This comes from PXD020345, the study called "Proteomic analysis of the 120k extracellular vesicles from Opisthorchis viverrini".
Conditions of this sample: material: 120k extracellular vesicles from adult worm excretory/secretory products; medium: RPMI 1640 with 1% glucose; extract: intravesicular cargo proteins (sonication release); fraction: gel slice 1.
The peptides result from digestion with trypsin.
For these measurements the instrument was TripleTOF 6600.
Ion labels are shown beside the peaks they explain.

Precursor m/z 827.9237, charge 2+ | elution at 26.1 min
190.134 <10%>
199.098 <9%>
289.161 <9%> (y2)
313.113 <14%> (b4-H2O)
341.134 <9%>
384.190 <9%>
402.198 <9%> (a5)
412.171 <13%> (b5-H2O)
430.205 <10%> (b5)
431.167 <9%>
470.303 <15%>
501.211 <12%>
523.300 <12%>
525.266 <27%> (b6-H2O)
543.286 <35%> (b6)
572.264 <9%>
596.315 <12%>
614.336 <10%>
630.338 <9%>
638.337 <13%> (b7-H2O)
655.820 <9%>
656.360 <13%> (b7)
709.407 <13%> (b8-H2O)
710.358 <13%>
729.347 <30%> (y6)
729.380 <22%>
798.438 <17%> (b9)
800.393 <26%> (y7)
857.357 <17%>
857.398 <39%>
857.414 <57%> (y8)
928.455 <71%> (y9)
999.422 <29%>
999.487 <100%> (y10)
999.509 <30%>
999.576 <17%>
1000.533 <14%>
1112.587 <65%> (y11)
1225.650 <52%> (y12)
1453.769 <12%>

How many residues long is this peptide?
Residue count: 17.

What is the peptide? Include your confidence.
1) ADGSVLIAAGAPDLDNR | 0.99

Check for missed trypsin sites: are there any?
Zero.

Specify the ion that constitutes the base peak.
The peak at m/z 999.487 is the ion y10, which here means the last 10 residues (AAGAPDLDNR), charge 1+.

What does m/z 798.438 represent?
m/z 798.438 is b9: the first 9 residues (ADGSVLIAA), charge 1+.

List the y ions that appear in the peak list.
y2, y6, y7, y8, y9, y10, y11 and y12.